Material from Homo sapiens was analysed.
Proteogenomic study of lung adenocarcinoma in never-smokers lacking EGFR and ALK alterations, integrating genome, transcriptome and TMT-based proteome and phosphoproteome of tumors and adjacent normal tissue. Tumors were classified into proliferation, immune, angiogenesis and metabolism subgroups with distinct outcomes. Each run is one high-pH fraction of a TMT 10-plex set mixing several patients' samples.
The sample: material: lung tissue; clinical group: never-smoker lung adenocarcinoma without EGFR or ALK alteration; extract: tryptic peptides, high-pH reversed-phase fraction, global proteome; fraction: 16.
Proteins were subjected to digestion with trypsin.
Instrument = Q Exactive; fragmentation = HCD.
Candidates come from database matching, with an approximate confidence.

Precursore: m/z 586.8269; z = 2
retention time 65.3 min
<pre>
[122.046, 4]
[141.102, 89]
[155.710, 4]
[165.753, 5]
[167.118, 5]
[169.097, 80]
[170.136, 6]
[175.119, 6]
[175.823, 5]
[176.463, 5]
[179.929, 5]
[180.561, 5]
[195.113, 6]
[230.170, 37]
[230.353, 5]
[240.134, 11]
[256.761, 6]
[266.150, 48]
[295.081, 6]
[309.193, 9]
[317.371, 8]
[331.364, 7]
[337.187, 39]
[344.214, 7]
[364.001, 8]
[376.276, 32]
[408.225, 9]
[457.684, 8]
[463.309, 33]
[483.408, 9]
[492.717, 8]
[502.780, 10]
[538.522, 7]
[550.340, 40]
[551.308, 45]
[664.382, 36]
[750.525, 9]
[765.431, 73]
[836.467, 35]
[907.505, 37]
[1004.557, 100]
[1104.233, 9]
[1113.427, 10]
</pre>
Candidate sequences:
1. APPAATNSSK[+229.1629] (confidence 99%)
Molecular formula: C47[13C]4H86N13[15N]O17
Mass error: -0.6 ppm
Backbone bonds with an ion: 9 of 9
Taxon: Homo sapiens
Order taken from the database: none
Annotated peaks:
a2 141.102
internal PP-CO 167.118
b2 169.097
internal PP 195.113
intact tag 230.170
internal PAA 240.134
b3 266.150
a4 309.193
b4 337.187
y1 376.276
b5 408.225
y2 463.309
y8²⁺ 502.780
y3 550.340
y9²⁺ 551.308
y4 664.382
y5 765.431
y6 836.467
y7 907.505
y8 1004.557